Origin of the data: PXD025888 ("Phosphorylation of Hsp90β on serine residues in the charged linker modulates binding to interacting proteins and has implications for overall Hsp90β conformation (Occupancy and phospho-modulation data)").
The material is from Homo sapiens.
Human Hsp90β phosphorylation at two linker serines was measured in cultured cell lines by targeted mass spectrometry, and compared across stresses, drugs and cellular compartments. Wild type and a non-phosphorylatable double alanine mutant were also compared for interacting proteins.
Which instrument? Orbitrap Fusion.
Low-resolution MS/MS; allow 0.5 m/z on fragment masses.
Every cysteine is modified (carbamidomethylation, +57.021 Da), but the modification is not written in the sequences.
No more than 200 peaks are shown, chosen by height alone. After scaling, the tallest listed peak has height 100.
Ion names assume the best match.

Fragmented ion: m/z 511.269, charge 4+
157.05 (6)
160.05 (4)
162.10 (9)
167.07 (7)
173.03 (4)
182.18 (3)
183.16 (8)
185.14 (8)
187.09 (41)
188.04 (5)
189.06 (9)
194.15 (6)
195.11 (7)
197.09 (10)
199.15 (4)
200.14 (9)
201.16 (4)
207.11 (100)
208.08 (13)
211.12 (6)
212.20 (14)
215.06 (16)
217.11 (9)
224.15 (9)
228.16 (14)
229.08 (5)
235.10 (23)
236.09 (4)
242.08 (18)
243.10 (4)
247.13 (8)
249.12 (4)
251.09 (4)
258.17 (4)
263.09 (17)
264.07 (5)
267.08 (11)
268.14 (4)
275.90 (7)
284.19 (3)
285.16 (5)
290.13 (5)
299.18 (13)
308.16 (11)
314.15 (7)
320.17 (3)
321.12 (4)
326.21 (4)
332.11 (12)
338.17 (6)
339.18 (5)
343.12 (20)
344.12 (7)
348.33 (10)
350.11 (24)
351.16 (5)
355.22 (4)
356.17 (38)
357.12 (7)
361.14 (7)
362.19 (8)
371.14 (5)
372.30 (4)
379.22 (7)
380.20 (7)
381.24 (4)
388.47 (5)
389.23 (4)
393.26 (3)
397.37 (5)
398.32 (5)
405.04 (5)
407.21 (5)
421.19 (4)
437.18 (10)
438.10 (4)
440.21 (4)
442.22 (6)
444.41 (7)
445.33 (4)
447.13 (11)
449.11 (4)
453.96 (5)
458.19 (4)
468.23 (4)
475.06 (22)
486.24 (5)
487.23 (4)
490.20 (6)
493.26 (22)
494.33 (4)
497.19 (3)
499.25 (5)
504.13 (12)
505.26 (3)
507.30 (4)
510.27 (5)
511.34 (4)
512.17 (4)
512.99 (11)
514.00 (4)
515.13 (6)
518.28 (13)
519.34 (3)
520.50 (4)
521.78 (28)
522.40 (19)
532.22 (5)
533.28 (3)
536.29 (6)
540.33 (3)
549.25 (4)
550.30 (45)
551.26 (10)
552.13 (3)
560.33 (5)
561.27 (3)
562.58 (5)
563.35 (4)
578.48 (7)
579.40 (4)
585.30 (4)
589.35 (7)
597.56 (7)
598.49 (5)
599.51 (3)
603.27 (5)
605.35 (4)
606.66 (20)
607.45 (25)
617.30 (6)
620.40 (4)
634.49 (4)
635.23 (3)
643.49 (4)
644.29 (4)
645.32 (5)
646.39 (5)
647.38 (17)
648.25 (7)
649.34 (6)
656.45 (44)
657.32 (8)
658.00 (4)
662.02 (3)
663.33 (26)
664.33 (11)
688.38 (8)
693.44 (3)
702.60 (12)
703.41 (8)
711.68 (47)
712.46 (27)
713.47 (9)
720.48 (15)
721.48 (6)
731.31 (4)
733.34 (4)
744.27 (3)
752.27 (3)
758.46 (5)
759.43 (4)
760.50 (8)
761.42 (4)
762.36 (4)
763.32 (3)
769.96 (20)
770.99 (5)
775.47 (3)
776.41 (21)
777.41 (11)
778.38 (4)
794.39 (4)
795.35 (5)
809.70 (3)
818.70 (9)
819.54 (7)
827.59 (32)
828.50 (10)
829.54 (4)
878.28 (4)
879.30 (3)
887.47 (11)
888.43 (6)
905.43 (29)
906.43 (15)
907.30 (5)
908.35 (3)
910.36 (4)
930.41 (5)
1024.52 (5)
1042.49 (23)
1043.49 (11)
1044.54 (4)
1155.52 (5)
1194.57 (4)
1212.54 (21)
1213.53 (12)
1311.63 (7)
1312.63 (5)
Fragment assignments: 212.20 y2 +GK(+8.01), 299.18 y3 +S, 356.17 y4 +G, 493.26 y5 +H, 247.13 y5++, 550.30 y6 +G, 663.33 y7 +L, 332.11 y7++, 776.41 y8 +L, 905.43 y9 +E, 1042.49 y10 +H, 521.78 y10++, 348.33 y10+++, 1155.52 y11 +L, 1212.54 y12 +G, 606.66 y12++, 1311.63 y13 +V, 656.45 y13++, 720.48 y14++ +Q, 769.96 y15++ +V, 827.59 y16++ +D, 242.08 b3 +GPS, 504.13 b5 +FD, 603.27 b6 +V, 731.31 b7 +Q, 647.38 y13-H2O++, 224.15 b3-H2O, 887.47 b9 or y9-H2O, 357.12 y4 13C, 494.33 y5 13C, 505.26 b5 13C, 551.26 y6 13C, 664.33 y7 13C, 777.41 y8 13C, 906.43 y9 13C, 1043.49 y10 13C, 1213.53 y12 13C, 1312.63 y13 13C
Proposed peptides:
1) GPSFDVQVGLHELLGHGSGK(+8.01) - high, 99%
PTMs: a heavy SILAC label on K20
Formula: C84[13C]6H140N24[15N]2O28
Theoretical neutral mass: 2041.0472 Da
Bond coverage: 16 of 19
Protein: Dipeptidyl peptidase 3 (DPP3, Q9NY33)
Position in protein: 440-459